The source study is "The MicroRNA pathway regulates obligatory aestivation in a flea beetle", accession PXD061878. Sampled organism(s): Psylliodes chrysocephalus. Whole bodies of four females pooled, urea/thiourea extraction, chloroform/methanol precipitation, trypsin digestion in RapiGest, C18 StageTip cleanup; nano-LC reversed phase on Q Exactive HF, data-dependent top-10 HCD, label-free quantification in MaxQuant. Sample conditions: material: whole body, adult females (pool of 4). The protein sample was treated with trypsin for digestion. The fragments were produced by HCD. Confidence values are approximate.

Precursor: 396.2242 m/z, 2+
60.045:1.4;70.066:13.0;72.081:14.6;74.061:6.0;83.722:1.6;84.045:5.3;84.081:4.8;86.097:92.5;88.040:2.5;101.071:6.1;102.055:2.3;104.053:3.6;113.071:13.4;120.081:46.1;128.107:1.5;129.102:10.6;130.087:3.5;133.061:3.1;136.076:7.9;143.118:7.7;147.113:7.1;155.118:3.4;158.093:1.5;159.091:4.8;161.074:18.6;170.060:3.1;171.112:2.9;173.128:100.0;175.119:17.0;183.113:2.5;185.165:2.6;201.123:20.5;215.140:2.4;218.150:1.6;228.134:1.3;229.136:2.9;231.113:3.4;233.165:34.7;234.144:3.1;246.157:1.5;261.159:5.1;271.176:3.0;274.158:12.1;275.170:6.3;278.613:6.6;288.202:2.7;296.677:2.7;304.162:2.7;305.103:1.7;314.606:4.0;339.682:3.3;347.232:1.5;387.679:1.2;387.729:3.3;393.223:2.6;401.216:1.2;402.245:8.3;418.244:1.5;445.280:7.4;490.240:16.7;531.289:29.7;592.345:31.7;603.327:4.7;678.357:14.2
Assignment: LGFVNNK
Reliability: less likely
Measured neutral mass: 790.434 Da
Fragment matches: {"V immonium": 72.081, "K-NH3 immonium": 84.081, "L/I immonium": 86.097, "F immonium": 120.081, "y1-H2O": 129.102, "y1-NH3": 130.087, "a2": 143.118, "y1": 147.113, "b2": 171.112, "y2": 261.159, "y6²⁺": 339.682, "b5": 531.289, "y6": 678.357}